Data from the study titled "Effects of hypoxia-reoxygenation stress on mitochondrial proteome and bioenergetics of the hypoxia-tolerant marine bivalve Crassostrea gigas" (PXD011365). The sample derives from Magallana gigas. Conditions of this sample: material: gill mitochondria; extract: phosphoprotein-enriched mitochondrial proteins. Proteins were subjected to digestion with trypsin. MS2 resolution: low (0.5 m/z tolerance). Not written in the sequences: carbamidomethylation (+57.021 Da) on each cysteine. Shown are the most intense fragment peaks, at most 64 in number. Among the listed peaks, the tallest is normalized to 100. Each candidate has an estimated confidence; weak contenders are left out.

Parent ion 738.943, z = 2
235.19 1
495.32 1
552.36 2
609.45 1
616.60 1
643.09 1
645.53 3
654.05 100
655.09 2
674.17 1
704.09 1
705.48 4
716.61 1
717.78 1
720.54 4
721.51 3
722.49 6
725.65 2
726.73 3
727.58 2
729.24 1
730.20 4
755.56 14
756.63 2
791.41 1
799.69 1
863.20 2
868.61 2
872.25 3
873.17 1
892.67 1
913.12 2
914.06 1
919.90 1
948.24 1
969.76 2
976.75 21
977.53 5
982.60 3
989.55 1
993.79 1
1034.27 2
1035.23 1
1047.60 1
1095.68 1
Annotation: y12(2+) 654.05; y7 755.56; b7 722.49; prec-H2O(2+) 730.20; b7-NH3 705.48; y9 982.60; y7+i 756.63; y8 868.61
Call: GIPNLNIPGLLDLK
ID confidence: 90%
Modified residues: none | Calculated monoisotopic mass: 1475.8712 Da | Bond coverage: 4 of 13 | Order taken from the database: G1-I2, P3-L5, P8-K14